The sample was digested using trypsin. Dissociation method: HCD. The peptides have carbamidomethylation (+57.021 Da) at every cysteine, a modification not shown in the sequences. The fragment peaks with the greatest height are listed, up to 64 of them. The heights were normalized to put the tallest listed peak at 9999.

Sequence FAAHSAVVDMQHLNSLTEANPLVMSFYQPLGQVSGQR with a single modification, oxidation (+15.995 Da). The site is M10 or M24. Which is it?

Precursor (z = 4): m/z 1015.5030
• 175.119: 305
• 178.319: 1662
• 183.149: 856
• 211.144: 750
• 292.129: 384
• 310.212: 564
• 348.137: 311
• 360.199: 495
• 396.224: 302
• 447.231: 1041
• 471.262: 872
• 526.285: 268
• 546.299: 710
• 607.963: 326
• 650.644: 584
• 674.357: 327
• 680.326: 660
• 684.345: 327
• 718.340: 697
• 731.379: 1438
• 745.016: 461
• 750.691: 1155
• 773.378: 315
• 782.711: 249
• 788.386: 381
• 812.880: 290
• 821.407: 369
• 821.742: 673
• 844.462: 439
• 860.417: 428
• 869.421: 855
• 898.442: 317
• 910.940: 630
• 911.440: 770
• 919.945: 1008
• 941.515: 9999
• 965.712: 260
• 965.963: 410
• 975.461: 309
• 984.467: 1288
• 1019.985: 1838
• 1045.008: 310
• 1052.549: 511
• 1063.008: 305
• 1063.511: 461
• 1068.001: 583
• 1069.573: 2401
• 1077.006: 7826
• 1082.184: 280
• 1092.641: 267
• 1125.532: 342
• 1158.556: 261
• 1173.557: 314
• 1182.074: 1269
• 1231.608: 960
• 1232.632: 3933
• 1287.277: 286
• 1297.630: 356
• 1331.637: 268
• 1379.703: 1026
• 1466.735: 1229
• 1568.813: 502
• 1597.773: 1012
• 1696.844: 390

The modified site is M10, giving FAAHSAVVDM[Oxidation]QHLNSLTEANPLVMSFYQPLGQVSGQR. b18 2+ at 984.467, b19 2+ at 1019.985 and b20 2+ at 1077.006 can be explained by M10 but not by M24.

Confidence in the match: high, 99%
Peak identities: y1 at 175.119, int PL-CO at 183.149, int PL at 211.144, int YQ at 292.129, int PLV at 310.212, y3 at 360.199, int ANPL at 396.224, y4 at 447.231, y9 2+ at 471.262, y10-H2O 2+ at 526.285, y5 at 546.299, y6 at 674.357, b19 3+ at 680.326, b7 at 684.345, b20 3+ at 718.340, y7 at 731.379, b21 3+ at 750.691, b22 3+ at 788.386, b15 2+ at 812.880, b23 3+ at 821.407, b23 3+ iso1 at 821.742, y8 at 844.462, b16-H2O 2+ at 860.417, b16 2+ at 869.421, b9 at 898.442, b17-H2O 2+ at 910.940, b17-NH3 2+ at 911.440, b17 2+ at 919.945, y9 at 941.515, b18-H2O 2+ at 975.461, b18 2+ at 984.467, b19 2+ at 1019.985, y10-NH3 at 1052.549, b20-H2O 2+ at 1068.001, y10 at 1069.573, b20 2+ at 1077.006, b21 2+ at 1125.532, b22 2+ at 1182.074, b23 2+ at 1231.608, y11 at 1232.632, b25-H2O 2+ at 1331.637, y12 at 1379.703, y13 at 1466.735, y14 at 1597.773, y15 at 1696.844